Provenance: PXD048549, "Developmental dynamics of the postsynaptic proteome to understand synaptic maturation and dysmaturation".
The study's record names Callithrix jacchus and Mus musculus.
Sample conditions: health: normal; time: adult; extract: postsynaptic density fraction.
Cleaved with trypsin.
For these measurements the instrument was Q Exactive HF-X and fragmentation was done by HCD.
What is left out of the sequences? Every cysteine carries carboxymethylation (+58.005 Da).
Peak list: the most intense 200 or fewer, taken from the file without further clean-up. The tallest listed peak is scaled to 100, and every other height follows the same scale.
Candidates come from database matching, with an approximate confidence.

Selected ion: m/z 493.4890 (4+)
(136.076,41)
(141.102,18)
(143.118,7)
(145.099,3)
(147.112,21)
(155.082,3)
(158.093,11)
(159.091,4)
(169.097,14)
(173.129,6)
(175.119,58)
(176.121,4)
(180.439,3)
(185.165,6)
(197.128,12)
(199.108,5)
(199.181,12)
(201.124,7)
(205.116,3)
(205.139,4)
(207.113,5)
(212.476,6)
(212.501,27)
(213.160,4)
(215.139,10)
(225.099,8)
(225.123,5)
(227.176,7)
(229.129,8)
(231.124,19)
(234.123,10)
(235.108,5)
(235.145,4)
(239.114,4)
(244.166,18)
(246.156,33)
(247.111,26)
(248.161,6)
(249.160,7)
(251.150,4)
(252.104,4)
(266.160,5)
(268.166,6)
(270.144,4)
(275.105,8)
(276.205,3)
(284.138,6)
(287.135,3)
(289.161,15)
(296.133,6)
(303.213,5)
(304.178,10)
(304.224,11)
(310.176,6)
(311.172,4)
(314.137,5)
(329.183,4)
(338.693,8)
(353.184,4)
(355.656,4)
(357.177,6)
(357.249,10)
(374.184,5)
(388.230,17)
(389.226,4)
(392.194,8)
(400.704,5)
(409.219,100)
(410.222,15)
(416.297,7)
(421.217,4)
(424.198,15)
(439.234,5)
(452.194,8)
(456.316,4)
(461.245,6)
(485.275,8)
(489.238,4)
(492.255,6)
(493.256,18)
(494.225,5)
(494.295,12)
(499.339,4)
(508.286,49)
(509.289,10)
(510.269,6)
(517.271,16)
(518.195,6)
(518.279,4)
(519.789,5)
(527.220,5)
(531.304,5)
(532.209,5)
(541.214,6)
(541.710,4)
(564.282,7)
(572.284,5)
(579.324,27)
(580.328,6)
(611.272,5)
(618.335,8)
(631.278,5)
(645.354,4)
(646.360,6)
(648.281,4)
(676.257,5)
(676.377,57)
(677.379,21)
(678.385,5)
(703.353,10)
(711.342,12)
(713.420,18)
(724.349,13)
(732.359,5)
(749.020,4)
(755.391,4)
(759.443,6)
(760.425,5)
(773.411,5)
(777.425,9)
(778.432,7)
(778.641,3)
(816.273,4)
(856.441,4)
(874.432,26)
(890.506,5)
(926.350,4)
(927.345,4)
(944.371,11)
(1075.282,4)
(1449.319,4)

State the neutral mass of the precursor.
Applying (m/z − 1.00728) × 4 yields 1969.927 Da.

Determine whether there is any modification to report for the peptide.
The answer is no.

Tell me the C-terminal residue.
Arginine, i.e. R.

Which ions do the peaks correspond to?
175.119 y1 | 246.156 y2 | 409.219 y3 | 205.116 y3++ | 508.286 y4 | 579.324 y5 | 676.377 y6 | 338.693 y6++ | 777.425 y7 | 890.506 y8 | 266.160 b2 | 944.371 b8 | 541.214 b9++ | 648.281 b11++ | 158.093 y1-NH3 | 229.129 y2-NH3 | 392.194 y3-NH3 | 239.114 b4-NH3++ | 532.209 b9-H2O++ | 141.102 int(PA-CO) | 169.097 int(PA) | 197.128 int(LT-H2O) | 199.108 int(TP) | 207.113 int(YA-CO) | 215.139 int(LT) | 225.099 int(SH) | 235.108 int(YA) | 251.150 int(HL) | 268.166 int(PAV) | 270.144 int(TPA) | 296.133 int(ASH) | 136.076 imm(Y) | 176.121 y1 isotope | 410.222 y3 isotope | 509.289 y4 isotope | 580.328 y5 isotope | 677.379 y6 isotope | 678.385 y6 2nd isotope | 778.432 y7 isotope

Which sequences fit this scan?
1) KHNNCMASHLTPAVYAR (99%)